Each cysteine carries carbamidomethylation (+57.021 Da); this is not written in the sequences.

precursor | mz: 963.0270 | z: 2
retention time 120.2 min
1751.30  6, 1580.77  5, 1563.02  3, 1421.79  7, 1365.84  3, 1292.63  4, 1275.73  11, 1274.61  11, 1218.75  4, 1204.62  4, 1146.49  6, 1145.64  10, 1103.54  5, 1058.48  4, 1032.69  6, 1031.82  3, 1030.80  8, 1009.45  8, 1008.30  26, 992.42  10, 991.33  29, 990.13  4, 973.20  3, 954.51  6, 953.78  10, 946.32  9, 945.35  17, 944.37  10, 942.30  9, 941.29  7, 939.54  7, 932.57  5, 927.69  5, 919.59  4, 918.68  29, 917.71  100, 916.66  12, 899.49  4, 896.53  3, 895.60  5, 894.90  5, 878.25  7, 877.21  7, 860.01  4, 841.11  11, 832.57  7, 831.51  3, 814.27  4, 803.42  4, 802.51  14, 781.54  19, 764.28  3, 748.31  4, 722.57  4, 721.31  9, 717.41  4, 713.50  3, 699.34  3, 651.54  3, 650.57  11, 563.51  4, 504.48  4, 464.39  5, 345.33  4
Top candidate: IFNEFEDIPVASVLGIR[+6.0201] (99%)
Mods: a heavy SILAC label on R17 | Chemical formula: C83[13C]6H139N21O26 | Precursor error: -0.4 ppm | Explained intensity: 59% | Bond coverage: 9 of 16 | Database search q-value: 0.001
Identified fragments: 464.39 y4+ | 563.51 y5+ | 650.57 y6+ | 651.54 y6+ isotope | 721.31 y7+ | 802.51 y8-H2O+ | 803.42 y8-H2O+ isotope | 878.25 b7-NH3+ | 899.49 y9-H2O+ | 917.71 y9+ | 918.68 y9+ isotope | 953.78 prec-H2O++ | 991.33 b8-NH3+ | 992.42 b8-NH3+ isotope | 1008.30 b8+ | 1009.45 b8+ isotope | 1030.80 y10+ | 1031.82 y10+ isotope | 1145.64 y11+ | 1146.49 y11+ isotope | 1204.62 b10+ | 1274.61 y12+ | 1275.73 b11+ | 1421.79 y13+

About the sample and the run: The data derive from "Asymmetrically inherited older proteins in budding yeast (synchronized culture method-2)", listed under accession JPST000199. organism=Saccharomyces cerevisiae. The sample: run type: fraction series; material: daughter cells; time: one synchronized cell cycle from virgin G1 cells; fraction: 3. The digestion used trypsin. These spectra were measured on LTQ Orbitrap. Fragments were measured at unit resolution, so match them within 0.5 m/z.